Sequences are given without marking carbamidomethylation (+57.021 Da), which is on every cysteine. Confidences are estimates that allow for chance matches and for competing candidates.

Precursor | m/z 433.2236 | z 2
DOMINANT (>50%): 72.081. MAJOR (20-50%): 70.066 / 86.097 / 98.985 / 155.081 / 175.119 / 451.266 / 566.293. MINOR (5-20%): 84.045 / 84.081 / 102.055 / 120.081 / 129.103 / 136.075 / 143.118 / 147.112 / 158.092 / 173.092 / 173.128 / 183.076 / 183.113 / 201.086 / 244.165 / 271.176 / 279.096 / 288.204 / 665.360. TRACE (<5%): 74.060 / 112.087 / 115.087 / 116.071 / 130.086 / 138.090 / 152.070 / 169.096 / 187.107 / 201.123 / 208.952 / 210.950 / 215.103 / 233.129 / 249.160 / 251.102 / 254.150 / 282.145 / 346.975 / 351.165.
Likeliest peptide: EAVDYLR - 99%
Mods: none
Chemical formula: C38H60N10O13
Monoisotopic mass: 864.4341 Da
Intensity explained: 65%
Bonds covered: 5 of 6
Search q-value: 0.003
Order taken from the database: E1-A2
Peak annotations: 72.081: Imm-V; 175.119: y1; 566.293: y4; 451.266: y3; 86.097: Imm-L/I; 173.092: a2; 136.075: Imm-Y; 288.204: y2; 102.055: a1; 84.045: Imm-E-H2O; 183.076: b2-H2O; 271.176: y2-NH3; 279.096: int. DY; 158.092: y1-NH3; 201.086: b2; 665.360: y5; 112.087: Imm-R-NH3; 251.102: int. DY-CO; 215.103: int. VD; 282.145: b3-H2O; 187.107: int. VD-CO

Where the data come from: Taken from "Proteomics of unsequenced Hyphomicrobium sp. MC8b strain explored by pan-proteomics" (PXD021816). The sample under study is from Hyphomicrobium sp. MC8b. Sample conditions: strain: MC8b; material: cells; medium: mineral minimal medium; time: exponential phase; genome: PRJEB40967. Protease for the digest: trypsin. Acquisition was done on Q Exactive HF.